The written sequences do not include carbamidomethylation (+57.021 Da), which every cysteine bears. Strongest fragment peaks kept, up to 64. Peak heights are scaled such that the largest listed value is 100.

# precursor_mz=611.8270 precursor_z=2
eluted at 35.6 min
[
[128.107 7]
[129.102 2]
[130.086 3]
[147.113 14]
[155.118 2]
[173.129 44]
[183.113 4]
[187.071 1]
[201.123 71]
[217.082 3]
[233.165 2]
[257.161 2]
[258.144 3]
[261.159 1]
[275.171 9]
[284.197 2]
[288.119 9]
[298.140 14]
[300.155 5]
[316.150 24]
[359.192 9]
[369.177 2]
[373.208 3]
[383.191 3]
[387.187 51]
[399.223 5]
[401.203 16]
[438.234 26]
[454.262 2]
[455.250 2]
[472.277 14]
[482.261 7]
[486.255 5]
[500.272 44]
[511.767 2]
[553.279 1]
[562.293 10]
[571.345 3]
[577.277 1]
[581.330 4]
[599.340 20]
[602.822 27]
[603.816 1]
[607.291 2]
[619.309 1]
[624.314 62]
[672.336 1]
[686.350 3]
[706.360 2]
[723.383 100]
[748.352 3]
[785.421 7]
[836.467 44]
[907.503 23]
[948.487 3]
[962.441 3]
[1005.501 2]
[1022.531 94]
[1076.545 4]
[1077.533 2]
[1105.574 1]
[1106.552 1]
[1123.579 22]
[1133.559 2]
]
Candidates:
- VTDAIVWYQK, probability 0.99
Mods: none
Elemental formula: C58H87N13O16
Monoisotopic mass: 1221.6394 Da
Mass error: +0.1 ppm
Matched intensity: 95%
Backbone bonds with an ion: 9 of 9
Observed mass: 1221.639 Da
Order taken from the database: none
Matched peaks: {"y1-H2O": 129.10, "y1-NH3": 130.09, "y1": 147.11, "a2": 173.13, "b2-H2O": 183.11, "internal DA": 187.07, "b2": 201.12, "internal TD": 217.08, "y2-H2O": 257.16, "y2-NH3": 258.14, "y2": 275.17, "internal AIV": 284.20, "internal TDA": 288.12, "b3-H2O": 298.14, "internal DAI": 300.16, "b3": 316.15, "a4": 359.19, "b4-H2O": 369.18, "b4": 387.19, "internal DAIV": 399.22, "internal TDAI": 401.20, "y3": 438.23, "a5": 472.28, "b5-H2O": 482.26, "b5": 500.27, "y8++": 511.77, "y9++": 562.29, "a6": 571.35, "internal VWYQ": 577.28, "b6-H2O": 581.33, "b6": 599.34, "prec-H2O++": 602.82, "y4-NH3": 607.29, "y4": 624.31, "y5-NH3": 706.36, "y5": 723.38, "b7": 785.42, "y6": 836.47, "y7": 907.50, "b8": 948.49, "y8-NH3": 1005.50, "y8": 1022.53, "b9": 1076.55, "y9-H2O": 1105.57, "y9-NH3": 1106.55, "y9": 1123.58}

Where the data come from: The sample: run type: standard. Fragmentation = HCD. Source: synthetic peptides.